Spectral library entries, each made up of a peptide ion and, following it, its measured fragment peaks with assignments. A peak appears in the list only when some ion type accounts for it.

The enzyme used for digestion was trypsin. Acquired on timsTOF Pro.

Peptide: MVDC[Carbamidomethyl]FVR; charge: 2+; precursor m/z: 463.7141
257.1640|21 (y2-NH3)
276.0672|23 (int(DC[Carbamidomethyl]))
404.2306|62 (y3-NH3)
421.2557|57 (y3)
423.1368|20 (int(DC[Carbamidomethyl]F))
581.2881|420 (y4)
679.2889|64 (y5-NH3)
696.3143|999 (y5)
795.3822|519 (y6)
ID confidence: 0.98

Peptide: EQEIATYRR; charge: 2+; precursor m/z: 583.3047
240.1033|151 (b2-H2O)
241.0851|175 (b2-NH3)
331.2246|153 (y2)
387.1531|226 (b3)
390.2268|153 (y6 2+)
494.2871|202 (y3)
510.2727|165 (y8-NH3 2+)
518.7819|562 (y8 2+)
578.3076|247 (y4-NH3)
666.3755|405 (y5)
762.4261|581 (y6-NH3)
779.4570|169 (y6)
891.4670|999 (y7-NH3)
908.4966|654 (y7)
991.4940|288 (b8)
ID confidence: 0.99

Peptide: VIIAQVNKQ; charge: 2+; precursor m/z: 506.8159
213.1638|36 (b2)
326.2456|20 (b3)
397.2844|15 (b4)
599.3140|28 (y5-NH3)
616.3448|456 (y5)
670.3508|23 (y6-NH3)
687.3797|999 (y6)
783.4417|22 (y7-NH3)
800.4669|738 (y7)
913.5482|71 (y8)
ID confidence: 0.95

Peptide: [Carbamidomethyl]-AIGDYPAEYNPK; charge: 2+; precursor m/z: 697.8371
299.1750|28 (b3)
336.1196|23 (int(GDY))
341.1833|24 (y3-NH3)
358.2091|57 (y3)
414.1994|263 (b4)
461.2029|76 (int(YPAE))
504.2450|37 (y4-NH3)
521.2735|119 (y4)
549.2669|113 (a5)
575.2477|119 (int(PAEYN))
577.2609|97 (b5)
650.3151|108 (y5)
674.3109|26 (b6)
688.8265|20 (parent-H2O 2+)
721.3528|124 (y6)
801.3802|82 (y7-NH3)
818.4063|999 (y7)
981.4688|241 (y8)
1096.4971|131 (y9)
1136.4988|32 (y10-NH3)
1153.5192|621 (y10)
1266.6031|116 (y11)
ID confidence: 0.90